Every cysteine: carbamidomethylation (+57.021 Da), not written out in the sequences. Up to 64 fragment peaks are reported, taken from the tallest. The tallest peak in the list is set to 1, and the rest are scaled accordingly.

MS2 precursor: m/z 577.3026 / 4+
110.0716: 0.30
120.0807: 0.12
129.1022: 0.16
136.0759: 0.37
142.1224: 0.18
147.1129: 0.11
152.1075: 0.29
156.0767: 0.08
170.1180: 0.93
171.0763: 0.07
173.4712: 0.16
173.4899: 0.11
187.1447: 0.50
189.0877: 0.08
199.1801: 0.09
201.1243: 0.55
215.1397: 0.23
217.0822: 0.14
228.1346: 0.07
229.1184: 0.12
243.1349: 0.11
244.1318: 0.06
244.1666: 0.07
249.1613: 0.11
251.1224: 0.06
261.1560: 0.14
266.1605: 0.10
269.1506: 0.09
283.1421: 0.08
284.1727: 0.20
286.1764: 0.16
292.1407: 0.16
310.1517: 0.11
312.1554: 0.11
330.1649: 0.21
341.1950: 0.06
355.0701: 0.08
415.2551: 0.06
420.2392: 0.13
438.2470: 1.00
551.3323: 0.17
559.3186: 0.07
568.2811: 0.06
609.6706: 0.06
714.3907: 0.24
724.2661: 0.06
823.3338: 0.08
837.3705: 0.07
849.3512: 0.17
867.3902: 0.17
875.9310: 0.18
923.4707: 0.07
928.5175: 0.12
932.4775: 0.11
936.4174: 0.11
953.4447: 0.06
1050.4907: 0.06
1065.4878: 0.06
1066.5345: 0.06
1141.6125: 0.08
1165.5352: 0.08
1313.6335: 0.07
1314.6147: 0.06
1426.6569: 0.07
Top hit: LTDIINNDHENVK[hydroxyisobutyryl]YLPGHK
Match confidence: 0.90
Modified residues: hydroxyisobutyrylation on K13 | Chemical formula: C102H160N28O33 | Calculated monoisotopic mass: 2305.1703 Da | Organism: Mus musculus | Observed mass: 2305.181 Da
Assigned peaks: 110.0716 (H immonium) | 129.1022 (y1-H2O) | 136.0759 (Y immonium) | 147.1129 (y1) | 187.1447 (a2) | 189.0877 (internal TD-CO) | 201.1243 (internal DI-CO) | 215.1397 (b2) | 217.0822 (internal TD) | 228.1346 (internal IN) | 229.1184 (internal DI) | 266.1605 (y2-H2O) | 284.1727 (y2) | 292.1407 (internal PGH) | 312.1554 (b3-H2O) | 330.1649 (b3) | 341.1950 (y3) | 420.2392 (y4-H2O) | 438.2470 (y4) | 551.3323 (y5) | 714.3907 (y6) | 875.9310 (y14++) | 923.4707 (y15-H2O++) | 928.5175 (y7) | 932.4775 (y15++) | 1165.5352 (b10)

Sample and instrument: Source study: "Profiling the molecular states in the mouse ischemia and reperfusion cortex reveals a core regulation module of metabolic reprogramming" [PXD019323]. The sample analysed here came from Mus musculus. The peptides result from digestion with trypsin. The spectra come from Q Exactive Plus, and fragmentation was by HCD.